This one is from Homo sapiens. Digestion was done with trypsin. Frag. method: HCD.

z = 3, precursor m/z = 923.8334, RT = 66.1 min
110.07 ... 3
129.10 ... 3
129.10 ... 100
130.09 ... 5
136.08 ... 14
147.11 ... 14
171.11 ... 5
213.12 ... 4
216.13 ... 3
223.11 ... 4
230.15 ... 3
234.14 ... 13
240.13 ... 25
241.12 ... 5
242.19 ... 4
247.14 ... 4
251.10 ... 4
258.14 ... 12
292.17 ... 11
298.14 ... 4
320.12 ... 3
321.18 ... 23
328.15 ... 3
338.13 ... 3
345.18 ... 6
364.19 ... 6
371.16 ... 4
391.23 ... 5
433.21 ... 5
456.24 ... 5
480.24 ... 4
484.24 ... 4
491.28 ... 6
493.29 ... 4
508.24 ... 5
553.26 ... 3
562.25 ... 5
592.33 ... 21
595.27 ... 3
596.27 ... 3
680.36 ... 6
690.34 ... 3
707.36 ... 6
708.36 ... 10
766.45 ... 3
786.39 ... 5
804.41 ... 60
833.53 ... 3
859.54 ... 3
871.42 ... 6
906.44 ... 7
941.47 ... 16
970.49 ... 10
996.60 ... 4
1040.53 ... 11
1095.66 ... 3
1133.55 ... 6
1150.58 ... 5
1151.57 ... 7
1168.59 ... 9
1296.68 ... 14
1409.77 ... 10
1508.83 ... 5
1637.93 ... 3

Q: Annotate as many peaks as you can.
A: {"147.11": "y1 +K", "234.14": "y2 +S", "321.18": "y3 +S", "491.28": "y5 +GI", "592.33": "y6 +T", "707.36": "y7 +D", "804.41": "y8 +P", "941.47": "y9 +H", "1040.53": "y10 +V", "1168.59": "y11 +Q", "1296.68": "y12 +K", "1409.77": "y13 +L", "1508.83": "y14 +V", "258.14": "b2 +KE", "345.18": "b3 +S", "508.24": "b4 +Y", "595.27": "b5 +S", "298.14": "b5^2", "708.36": "b6 +I", "871.42": "b7 +Y", "970.49": "b8 +V", "1133.55": "b9 +Y", "129.10": "y1-H2O", "130.09": "y1-NH3", "216.13": "y2-H2O", "786.39": "y8-H2O", "1150.58": "y11-H2O", "1151.57": "y11-NH3", "240.13": "b2-H2O", "241.12": "b2-NH3", "328.15": "b3-NH3", "690.34": "b6-H2O", "230.15": "a2", "480.24": "a4", "680.36": "a6", "171.11": "internal GI", "223.11": "internal SY-CO", "242.19": "internal LK", "251.10": "internal SY", "292.17": "internal YK", "320.12": "internal SYS-H2O", "338.13": "internal SYS", "364.19": "internal YSI", "371.16": "internal PDTG", "391.23": "internal VYK", "484.24": "internal PDTGI", "493.29": "internal KQVH", "110.07": "immonium H", "136.08": "immonium Y"}

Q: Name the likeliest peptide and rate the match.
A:
1) KESYSIYVYKVLKQVHPDTGISSK 99%

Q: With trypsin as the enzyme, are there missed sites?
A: Total missed: 3 (after K1, K10 and K13).

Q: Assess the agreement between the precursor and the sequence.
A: Theoretical m/z 923.8322; mass error +1.3 ppm.